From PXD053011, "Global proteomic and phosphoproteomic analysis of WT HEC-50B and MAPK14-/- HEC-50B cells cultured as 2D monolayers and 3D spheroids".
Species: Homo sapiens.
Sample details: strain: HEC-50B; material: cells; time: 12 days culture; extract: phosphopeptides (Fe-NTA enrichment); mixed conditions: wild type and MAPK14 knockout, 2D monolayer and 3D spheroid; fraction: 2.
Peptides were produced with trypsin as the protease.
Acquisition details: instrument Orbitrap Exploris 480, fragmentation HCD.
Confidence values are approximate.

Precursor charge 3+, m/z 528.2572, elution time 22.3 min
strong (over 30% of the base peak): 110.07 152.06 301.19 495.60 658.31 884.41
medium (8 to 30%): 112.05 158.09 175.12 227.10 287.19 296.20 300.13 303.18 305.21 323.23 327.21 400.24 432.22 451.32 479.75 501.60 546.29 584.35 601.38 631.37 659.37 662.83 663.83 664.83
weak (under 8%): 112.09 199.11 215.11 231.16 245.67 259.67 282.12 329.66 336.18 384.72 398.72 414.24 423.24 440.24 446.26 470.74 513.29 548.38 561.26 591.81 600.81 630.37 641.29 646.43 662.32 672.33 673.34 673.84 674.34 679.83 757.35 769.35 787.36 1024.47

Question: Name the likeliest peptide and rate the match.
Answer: [+304.2071]-RGT[+79.9663]PEPEEAGR
Probability: 0.99

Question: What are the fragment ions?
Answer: 175.12 (y1), 303.18 (y3), 432.22 (y4), 561.26 (y5), 658.31 (y6), 329.66 (y6^2+), 787.36 (y7), 884.41 (y8), 231.16 (b1^2+), 259.67 (b2^2+), 158.09 (y1-17), 215.11 (y2-17), 641.29 (y6-17), 769.35 (y7-18), 1024.47 (y10-98), 601.38 (b3-98), 301.19 (b3-98^2+), 414.24 (b5-98^2+), 591.81 (b8-98^2+), 495.60 (precursor-98^3+), 199.11 (internal PE-28), 227.10 (internal PE), 112.09 (imm(R-17)), 305.21 (whole tag)

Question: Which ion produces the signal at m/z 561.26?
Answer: The signal at m/z 561.26 is annotated y5: the last 5 residues (EEAGR), charge 1+.

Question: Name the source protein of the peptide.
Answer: Zinc finger and BTB domain-containing protein 47 (ZBTB47, Q9UFB7), residues 388 to 398.

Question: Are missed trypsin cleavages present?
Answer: After R1; 1 in total.

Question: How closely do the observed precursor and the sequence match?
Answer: The calculated m/z is 528.2564, so the error is +1.6 ppm.